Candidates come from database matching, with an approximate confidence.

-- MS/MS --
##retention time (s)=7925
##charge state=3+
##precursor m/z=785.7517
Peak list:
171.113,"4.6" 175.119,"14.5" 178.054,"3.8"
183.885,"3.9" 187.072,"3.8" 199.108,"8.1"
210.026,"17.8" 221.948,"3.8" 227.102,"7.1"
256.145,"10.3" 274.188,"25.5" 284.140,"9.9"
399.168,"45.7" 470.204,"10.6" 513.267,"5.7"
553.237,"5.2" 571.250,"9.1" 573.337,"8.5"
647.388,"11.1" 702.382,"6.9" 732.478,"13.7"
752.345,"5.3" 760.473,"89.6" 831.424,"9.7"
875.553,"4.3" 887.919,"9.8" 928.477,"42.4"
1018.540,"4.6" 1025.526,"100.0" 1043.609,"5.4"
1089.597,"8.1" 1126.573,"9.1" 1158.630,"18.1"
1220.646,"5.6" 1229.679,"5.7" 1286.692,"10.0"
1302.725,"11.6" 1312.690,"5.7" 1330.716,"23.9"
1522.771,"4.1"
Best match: LRYTLLPWDATPPEEAVEVR
Est. probability: 99%
Monoisotopic mass: 2354.2270 Da
Error: +2.6 ppm
Share of listed intensity explained: 85%
Backbone bonds with an ion: 12 of 19
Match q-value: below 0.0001
Residues the ladder does not order: L1-L5, P7-W8, A16-E18
Peak assignments:
| m/z | ion |
|---|---|
| 175.119 | y(1) |
| 274.188 | y(2) |
| 573.337 | y(5) |
| 702.382 | y(6) |
| 831.424 | y(7) |
| 928.477 | y(8) |
| 1025.526 | y(9) |
| 513.267 | y(9)²⁺ |
| 1126.573 | y(10) |
| 647.388 | b(5) |
| 760.473 | b(6) |
| 1043.609 | b(8) |
| 1158.630 | b(9) |
| 1229.679 | b(10) |
| 1330.716 | b(11) |
| 732.478 | a(6) |
| 1302.725 | a(11) |
| 171.113 | AV internal |
| 187.072 | DA internal |
| 199.108 | TP internal |
| 227.102 | PE internal |
| 256.145 | PW-CO internal |
| 284.140 | PW internal |
| 399.168 | PWD internal |
| 470.204 | PWDA internal |
| 571.250 | PWDAT internal |

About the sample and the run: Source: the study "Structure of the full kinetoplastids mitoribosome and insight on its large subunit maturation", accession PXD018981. The study's record names Leishmania tarentolae and Trypanosoma cruzi cruzi. The peptides come from proteins digested with trypsin. MS used: Q Exactive.